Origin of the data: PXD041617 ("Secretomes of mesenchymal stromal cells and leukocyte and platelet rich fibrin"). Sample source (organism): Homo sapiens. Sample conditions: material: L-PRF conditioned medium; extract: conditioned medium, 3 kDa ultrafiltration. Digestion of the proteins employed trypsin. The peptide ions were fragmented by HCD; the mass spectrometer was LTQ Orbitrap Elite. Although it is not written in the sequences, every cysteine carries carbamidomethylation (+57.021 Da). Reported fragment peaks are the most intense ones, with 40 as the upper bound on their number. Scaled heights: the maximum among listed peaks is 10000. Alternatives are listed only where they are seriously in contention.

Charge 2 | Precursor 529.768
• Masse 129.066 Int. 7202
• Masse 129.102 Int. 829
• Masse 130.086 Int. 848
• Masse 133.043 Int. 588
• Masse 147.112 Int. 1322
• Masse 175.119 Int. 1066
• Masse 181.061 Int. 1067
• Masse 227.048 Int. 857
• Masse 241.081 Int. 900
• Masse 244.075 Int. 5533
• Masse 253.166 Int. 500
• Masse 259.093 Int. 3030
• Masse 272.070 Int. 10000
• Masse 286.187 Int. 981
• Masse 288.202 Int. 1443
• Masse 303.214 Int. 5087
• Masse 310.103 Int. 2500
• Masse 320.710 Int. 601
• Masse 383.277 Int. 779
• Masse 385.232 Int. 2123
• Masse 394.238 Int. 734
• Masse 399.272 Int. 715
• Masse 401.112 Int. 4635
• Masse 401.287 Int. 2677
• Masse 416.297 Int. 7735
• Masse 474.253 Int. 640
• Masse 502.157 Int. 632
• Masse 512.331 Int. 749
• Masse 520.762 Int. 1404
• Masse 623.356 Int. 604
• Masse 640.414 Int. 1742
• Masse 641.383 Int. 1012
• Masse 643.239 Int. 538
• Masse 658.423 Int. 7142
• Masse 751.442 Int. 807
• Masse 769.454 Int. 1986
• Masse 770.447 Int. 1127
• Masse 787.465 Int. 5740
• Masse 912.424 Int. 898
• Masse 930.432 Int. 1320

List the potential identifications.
{"(pyro)-ECEEIIRK": "90%"}

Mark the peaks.
y1-H2O: 129.102
y1-NH3: 130.086
immonium C(cam): 133.043
y1: 147.112
EE-H2O internal: 241.081
a2: 244.075
EE internal: 259.093
b2: 272.070
y2-NH3: 286.187
y2: 303.214
y5-H2O(2+): 320.710
IIR internal: 383.277
y6-H2O(2+): 385.232
y6(2+): 394.238
y3-NH3: 399.272
b3: 401.112
y3: 416.297
y7(2+): 474.253
parent-H2O(2+): 520.762
y5-H2O: 640.414
b5: 643.239
y5: 658.423
y6-H2O: 769.454
y6-NH3: 770.447
y6: 787.465
b7: 912.424

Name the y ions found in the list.
y1, y2, y3, y5, y6 and y7.